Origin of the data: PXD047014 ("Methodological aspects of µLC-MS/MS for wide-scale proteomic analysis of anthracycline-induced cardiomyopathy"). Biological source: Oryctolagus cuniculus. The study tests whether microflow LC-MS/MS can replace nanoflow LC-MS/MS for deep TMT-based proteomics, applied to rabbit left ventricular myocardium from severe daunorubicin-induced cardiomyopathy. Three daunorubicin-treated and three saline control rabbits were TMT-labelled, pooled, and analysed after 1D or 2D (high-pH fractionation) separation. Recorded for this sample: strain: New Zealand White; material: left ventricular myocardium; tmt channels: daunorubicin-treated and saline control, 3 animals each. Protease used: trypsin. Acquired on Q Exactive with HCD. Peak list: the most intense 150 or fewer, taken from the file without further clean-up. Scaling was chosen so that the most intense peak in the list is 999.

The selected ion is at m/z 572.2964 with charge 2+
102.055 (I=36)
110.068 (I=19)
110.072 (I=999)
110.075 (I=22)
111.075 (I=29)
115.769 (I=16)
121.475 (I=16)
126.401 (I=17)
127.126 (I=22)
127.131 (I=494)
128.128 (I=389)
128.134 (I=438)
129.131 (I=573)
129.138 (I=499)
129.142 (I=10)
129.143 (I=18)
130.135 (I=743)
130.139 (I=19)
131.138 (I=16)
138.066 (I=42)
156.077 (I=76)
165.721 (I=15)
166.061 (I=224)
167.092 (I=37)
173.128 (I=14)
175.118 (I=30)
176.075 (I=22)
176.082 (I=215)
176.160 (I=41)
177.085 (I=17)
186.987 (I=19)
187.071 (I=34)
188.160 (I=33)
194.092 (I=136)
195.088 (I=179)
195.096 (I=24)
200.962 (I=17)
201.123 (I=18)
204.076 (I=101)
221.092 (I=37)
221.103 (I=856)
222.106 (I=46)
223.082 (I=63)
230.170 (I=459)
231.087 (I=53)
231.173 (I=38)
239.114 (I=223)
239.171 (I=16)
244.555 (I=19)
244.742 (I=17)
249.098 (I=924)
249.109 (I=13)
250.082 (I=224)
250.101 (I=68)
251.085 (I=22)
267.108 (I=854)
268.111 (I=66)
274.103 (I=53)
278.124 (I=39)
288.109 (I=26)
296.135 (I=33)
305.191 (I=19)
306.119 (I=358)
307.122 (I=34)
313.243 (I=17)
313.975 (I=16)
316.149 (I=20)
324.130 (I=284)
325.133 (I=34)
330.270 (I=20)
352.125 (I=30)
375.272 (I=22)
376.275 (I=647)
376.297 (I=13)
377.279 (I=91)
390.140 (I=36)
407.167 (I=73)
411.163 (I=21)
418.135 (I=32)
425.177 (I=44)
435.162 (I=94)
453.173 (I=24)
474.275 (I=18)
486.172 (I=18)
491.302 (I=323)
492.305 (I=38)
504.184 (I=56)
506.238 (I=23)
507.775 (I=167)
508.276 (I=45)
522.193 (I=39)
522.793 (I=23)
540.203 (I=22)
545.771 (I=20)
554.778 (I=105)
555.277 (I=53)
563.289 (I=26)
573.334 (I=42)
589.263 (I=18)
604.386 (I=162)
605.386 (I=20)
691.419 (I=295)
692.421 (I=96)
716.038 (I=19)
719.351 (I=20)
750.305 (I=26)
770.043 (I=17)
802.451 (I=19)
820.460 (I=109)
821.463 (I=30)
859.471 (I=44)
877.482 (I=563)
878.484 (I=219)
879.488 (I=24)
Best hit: EHGESLDK(tmt) - 0.99
PTMs: a TMT 6/10/11-plex tag on K8 | Error: +1.0 ppm | Bonds covered: 7 of 7 | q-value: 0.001 | From protein: Titin (Q28733) | Protein positions: 3829-3836 | Residues whose order the peaks leave open: none
Fragment assignments: immonium H = 110.072, b2-H2O = 249.098, b2 = 267.108, reporter = 130.135, y1 = 376.275, reporter = 129.131, y6 = 877.482, reporter = 129.138, reporter = 127.131, intact tag = 230.170, reporter = 128.134, reporter = 128.128, b3-H2O = 306.119, y2 = 491.302, y4 = 691.419, b3 = 324.130, a2 = 239.114, y6 isotope = 878.484, internal HG = 195.088, y7++ = 507.775, y3 = 604.386, y5 = 820.460, y4 isotope = 692.421, b4-H2O = 435.162, y1 isotope = 377.279, b2-H2O isotope = 250.101, b2 isotope = 268.111, internal GES = 274.103, y7++ isotope = 508.276, y6-H2O = 859.471, a4 = 425.177, b5-H2O = 522.193, intact tag isotope = 231.173, y2 isotope = 492.305, internal HG-CO = 167.092, a1 = 102.055, internal GE = 187.071, b3-H2O isotope = 307.122, b3 isotope = 325.133, a3 = 296.135, y5 isotope = 821.463, immonium H isotope = 111.075, b7-H2O = 750.305, parent-H2O++ = 563.289, b4 = 453.173, y6 2nd isotope = 879.488, reporter = 127.126, b5 = 540.203, internal HGES = 411.163, internal SLD = 316.149, y3 isotope = 605.386, y5-H2O = 802.451, reporter = 130.139, y2-NH3 = 474.275, internal SL = 201.123, reporter = 129.143, reporter = 131.138, internal SL-CO = 173.128, reporter = 129.142